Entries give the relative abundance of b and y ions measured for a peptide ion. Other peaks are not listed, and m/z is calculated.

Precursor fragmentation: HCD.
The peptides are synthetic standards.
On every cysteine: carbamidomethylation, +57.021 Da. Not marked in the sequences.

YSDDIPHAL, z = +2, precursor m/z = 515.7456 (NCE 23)
132.102	5	y_1
203.139	5	y_2
251.103	59	b_2
340.198	5	y_3
366.130	8	b_3
414.680	5	b_7 2+
434.214	2	y_8 2+
437.251	82	y_4
450.198	12	b_8 2+
481.157	19	b_4
550.335	16	y_5
594.241	11	b_5
665.362	17	y_6
691.293	1	b_6
780.389	100	y_7
828.352	4	b_7
867.421	83	y_8

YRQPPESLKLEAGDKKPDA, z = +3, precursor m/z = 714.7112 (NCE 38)
205.082	9	y_2
273.145	4	b_4 2+
302.135	100	y_3
320.172	27	b_2
321.672	3	b_5 2+
386.193	3	b_6 2+
401.209	4	y_8 2+
429.709	7	b_7 2+
430.230	22	y_4
448.230	31	b_3
545.283	3	b_4
550.298	3	b_9 2+
558.325	11	y_5
586.320	6	y_11 2+
606.840	34	b_10 2+
671.362	7	b_11 2+
673.352	3	y_6
706.880	4	b_12 2+
730.373	8	y_7
771.378	33	b_6
792.904	7	b_14 2+
801.410	11	y_8
847.952	4	y_16 2+
856.952	6	b_15 2+
858.410	47	b_7
920.999	9	b_16 2+
930.453	9	y_9
971.495	49	b_8
1043.537	8	y_10
1099.589	19	b_9
1212.674	4	b_10
1341.716	4	b_11
1584.802	4	b_14

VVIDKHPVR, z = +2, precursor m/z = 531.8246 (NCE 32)
175.119	23	y_1
199.144	71	b_2
254.653	6	y_4 2+
274.187	2	y_2
312.228	6	b_3
318.701	17	y_5 2+
371.240	61	y_3
376.214	18	y_6 2+
427.255	12	b_4
432.756	95	y_7 2+
482.290	46	y_8 2+
508.299	79	y_4
555.350	6	b_5
636.394	51	y_5
692.409	3	b_6
751.421	66	y_6
864.505	100	y_7
888.530	4	b_8
963.573	6	y_8

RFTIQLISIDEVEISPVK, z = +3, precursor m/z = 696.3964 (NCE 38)
147.113	29	y_1
246.181	7	y_2
323.687	11	b_5 2+
343.234	63	y_3
380.229	6	b_6 2+
405.224	14	b_3
430.266	58	y_4
480.287	6	b_8 2+
518.309	39	b_4
543.350	17	y_5
646.367	100	b_5
672.393	21	y_6
759.451	92	b_6
771.461	15	y_7
829.462	2	b_14 2+
872.535	19	b_7
900.504	12	y_8
959.567	17	b_8
1015.531	28	y_9
1128.615	6	y_10
1187.678	10	b_10
1215.647	17	y_11
1316.721	3	b_11

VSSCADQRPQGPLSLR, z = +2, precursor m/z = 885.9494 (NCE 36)
175.119	22	y_1
187.108	1	b_2
288.203	7	y_2
375.235	4	y_3
434.256	1	y_8 2+
512.307	1	y_9 2+
576.336	100	y_10 2+
585.372	5	y_5
620.234	3	b_6
642.393	8	y_6
867.505	47	y_8
904.394	9	b_8

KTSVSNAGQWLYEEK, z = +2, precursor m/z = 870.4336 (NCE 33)
147.113	42	y_1
230.150	23	b_2
276.155	61	y_2
317.182	8	b_3
405.198	37	y_3
416.250	16	b_4
503.282	8	b_5
530.265	10	b_10 2+
568.261	100	y_4
586.807	6	b_11 2+
617.325	8	b_6
681.345	55	y_5
688.362	16	b_7
745.384	6	b_8
867.425	48	y_6
873.442	29	b_9
995.483	3	y_7
1052.505	45	y_8
1059.522	26	b_10
1123.542	34	y_9
1172.606	31	b_11
1237.585	23	y_10
1324.617	61	y_11
1335.669	11	b_12
1423.685	13	y_12
1464.712	8	b_13
1510.717	31	y_13
1593.754	5	b_14
1611.765	23	y_14

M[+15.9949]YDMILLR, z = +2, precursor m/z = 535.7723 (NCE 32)
175.119	27	y_1
288.203	18	y_2
311.106	19	b_2
401.287	46	y_3
426.133	28	b_3
514.371	39	y_4
557.173	7	b_4
645.412	59	y_5
670.258	2	b_5
760.439	100	y_6
923.502	28	y_7